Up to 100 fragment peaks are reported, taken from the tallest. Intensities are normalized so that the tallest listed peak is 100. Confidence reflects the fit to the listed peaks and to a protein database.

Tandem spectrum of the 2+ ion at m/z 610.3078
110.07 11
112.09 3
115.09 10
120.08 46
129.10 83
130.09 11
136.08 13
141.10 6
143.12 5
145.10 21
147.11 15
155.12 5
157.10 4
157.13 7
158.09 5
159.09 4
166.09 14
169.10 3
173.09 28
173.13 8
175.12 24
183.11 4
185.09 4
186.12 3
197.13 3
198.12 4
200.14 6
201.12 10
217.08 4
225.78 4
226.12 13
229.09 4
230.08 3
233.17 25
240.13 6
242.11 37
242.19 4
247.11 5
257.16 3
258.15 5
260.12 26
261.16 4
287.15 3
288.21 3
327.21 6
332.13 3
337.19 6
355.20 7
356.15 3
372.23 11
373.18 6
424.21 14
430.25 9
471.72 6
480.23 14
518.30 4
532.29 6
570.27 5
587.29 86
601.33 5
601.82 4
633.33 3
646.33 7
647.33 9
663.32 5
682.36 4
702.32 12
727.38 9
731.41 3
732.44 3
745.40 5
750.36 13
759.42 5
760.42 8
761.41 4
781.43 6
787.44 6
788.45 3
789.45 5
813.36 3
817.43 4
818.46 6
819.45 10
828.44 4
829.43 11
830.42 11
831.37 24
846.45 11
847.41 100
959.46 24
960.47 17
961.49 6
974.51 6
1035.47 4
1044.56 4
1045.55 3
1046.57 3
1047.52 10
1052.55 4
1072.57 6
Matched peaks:
175.12	y1
663.32	y6
750.36	y7
847.41	y8
424.21	y8^2
1047.52	y10
173.09	b2
260.12	b3
158.09	y1-NH3
242.11	b3-H2O
355.20	b4-H2O
145.10	a2
112.09	imm(R-NH3)
159.09	imm(W)
Best hit: TASLPSGSGWTR
ID confidence: 99%
PTMs: none; Chemical formula: C52H82N16O18; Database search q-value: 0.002; Neutral mass: 1218.601 Da; Order taken from the database: T1-A2, G7-T11

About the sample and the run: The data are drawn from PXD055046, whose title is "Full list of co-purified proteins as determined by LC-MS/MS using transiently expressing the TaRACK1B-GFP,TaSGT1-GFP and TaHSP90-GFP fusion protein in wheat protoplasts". Sample: Triticum aestivum. Proteins were digested with trypsin. Ions fragmented via HCD.